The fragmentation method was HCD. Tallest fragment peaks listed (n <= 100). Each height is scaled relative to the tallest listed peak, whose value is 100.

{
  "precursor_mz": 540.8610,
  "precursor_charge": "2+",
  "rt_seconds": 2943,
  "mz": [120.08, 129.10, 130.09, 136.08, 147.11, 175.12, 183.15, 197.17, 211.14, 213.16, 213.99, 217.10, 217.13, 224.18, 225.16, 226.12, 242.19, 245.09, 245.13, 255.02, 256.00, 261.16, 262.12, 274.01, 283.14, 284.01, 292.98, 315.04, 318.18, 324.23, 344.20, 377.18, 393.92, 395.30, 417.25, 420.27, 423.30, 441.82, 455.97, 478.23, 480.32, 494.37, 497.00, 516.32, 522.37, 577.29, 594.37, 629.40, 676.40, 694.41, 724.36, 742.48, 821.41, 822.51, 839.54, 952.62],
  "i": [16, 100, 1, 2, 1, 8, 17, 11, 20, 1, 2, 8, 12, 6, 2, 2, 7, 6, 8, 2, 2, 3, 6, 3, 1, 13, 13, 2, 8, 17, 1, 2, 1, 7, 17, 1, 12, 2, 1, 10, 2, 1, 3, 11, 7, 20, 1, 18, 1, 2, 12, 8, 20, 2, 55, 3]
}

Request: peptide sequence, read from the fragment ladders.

Precursor (2+) at m/z 540.8610: neutral mass 1079.707 Da.

Take water plus a proton (19.018) as the start and read the y series from the C-terminus:
y1 147.11: +128.09 = K
y2 261.16: +114.05 = N
y3 318.18: +57.02 = G
y4 417.25: +99.07 = V
y5 516.32: +99.07 = V
y6 629.40: +113.08 = L/I
y7 742.48: +113.08 = L/I
y8 839.54: +97.06 = P
y9 952.62: +113.08 = L/I
From the final y ion to the whole peptide (MH+): 128.09 = K

It matches KIPLLVVGNK, which is 1079.707 Da by calculation. Telling L from I takes more than these masses.

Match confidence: 99%
Peak labels: 129.10 (y1-H2O), 130.09 (y1-NH3), 147.11 (y1), 224.18 (b2-H2O), 225.16 (b2-NH3), 242.19 (b2), 261.16 (y2), 318.18 (y3), 324.23 (b6-NH3++), 417.25 (y4), 420.27 (y8++), 423.30 (internal-PLLV), 516.32 (y5), 522.37 (internal-PLLVV), 629.40 (y6), 742.48 (y7), 822.51 (y8-NH3), 839.54 (y8), 952.62 (y9)